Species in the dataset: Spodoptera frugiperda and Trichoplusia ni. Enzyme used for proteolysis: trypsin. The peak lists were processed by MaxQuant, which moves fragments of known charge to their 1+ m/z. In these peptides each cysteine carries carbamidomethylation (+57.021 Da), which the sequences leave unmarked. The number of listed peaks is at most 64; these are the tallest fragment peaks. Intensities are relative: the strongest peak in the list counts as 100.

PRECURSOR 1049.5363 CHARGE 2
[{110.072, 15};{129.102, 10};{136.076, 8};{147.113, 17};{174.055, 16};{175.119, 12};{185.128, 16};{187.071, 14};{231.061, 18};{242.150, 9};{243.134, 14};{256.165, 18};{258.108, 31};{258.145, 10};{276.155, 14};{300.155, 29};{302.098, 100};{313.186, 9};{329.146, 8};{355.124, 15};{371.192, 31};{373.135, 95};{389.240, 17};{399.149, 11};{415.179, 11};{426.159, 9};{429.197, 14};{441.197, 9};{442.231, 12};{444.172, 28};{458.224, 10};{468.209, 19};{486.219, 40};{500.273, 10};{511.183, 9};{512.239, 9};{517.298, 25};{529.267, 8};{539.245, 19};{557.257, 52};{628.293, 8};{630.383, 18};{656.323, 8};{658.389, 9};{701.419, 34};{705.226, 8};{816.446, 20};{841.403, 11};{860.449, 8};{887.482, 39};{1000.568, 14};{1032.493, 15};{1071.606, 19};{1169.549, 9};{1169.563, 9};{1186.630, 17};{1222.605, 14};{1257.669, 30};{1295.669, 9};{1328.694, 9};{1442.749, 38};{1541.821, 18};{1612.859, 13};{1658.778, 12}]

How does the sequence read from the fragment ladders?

Precursor record: m/z 1049.5363 | charge 2+ | neutral mass 2097.058 Da.

The y-ion series, read from the C-terminus, with a start of 19.018 (water plus a proton):
y1 147.113: +128.095 = K
y2 276.155: +129.042 = E
y3 389.240: +113.085 = L/I
y4 517.298: +128.058 = Q
y5 630.383: +113.085 = L/I
y6 701.419: +71.036 = A
y7 816.446: +115.027 = D
y8 887.482: +71.036 = A
y9 1000.568: +113.086 = L/I
y10 1071.606: +71.038 = A
y11 1186.630: +115.024 = D
y12 1257.669: +71.039 = A
y13 1328.694: +71.025 = A
y14 1442.749: +114.055 = N
y15 1541.821: +99.072 = V
y16 1612.859: +71.038 = A
How far from the last y ion to MH+? 485.21 = an unassigned stretch

The b series goes from the N-terminus, and its starting value is a proton (1.007):
b2 231.061: +230.054 = tentatively D + D
b3 302.098: +71.037 = A
b4 373.135: +71.037 = A
b5 486.219: +113.084 = L/I
b6 557.257: +71.038 = A
b7 656.323: +99.066 = V
b9 841.403: +185.080 = tentatively A + N, or G + Q, order unknown

Partial sequence: [230.054]AALAVNAADALADALQLEK. I and L are not distinguished.

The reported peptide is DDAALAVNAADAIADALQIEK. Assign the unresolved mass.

The gap of 230.054 is DD, calculated 230.054.
The peptide's calculated mass is 2097.059 Da.

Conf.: confident
Fragment matches:
m/z 302.098: b3
m/z 373.135: b4
m/z 557.257: b6
m/z 486.219: b5
m/z 887.482: y8
m/z 1442.749: y14
m/z 701.419: y6
m/z 371.192: internal QIE
m/z 258.108: internal DAA
m/z 1257.669: y12
m/z 300.155: internal DAI
m/z 517.298: y4
m/z 816.446: y7
m/z 1071.606: y10
m/z 468.209: b5-H2O
m/z 539.245: b6-H2O
m/z 231.061: b2
m/z 1541.821: y15
m/z 630.383: y5
m/z 256.165: internal AAL
m/z 147.113: y1
m/z 1186.630: y11
m/z 389.240: y3
m/z 185.128: internal AL
m/z 355.124: b4-H2O
m/z 243.134: internal IE
m/z 276.155: y2
m/z 187.071: internal DA
m/z 1000.568: y9
m/z 1612.859: y16
m/z 841.403: b9
m/z 458.224: a5
m/z 129.102: y1-H2O
m/z 258.145: y2-H2O
m/z 500.273: y4-NH3
m/z 1328.694: y13
m/z 313.186: internal ALQ
m/z 242.150: internal LQ
m/z 529.267: a6
m/z 656.323: b7
m/z 329.146: internal AADA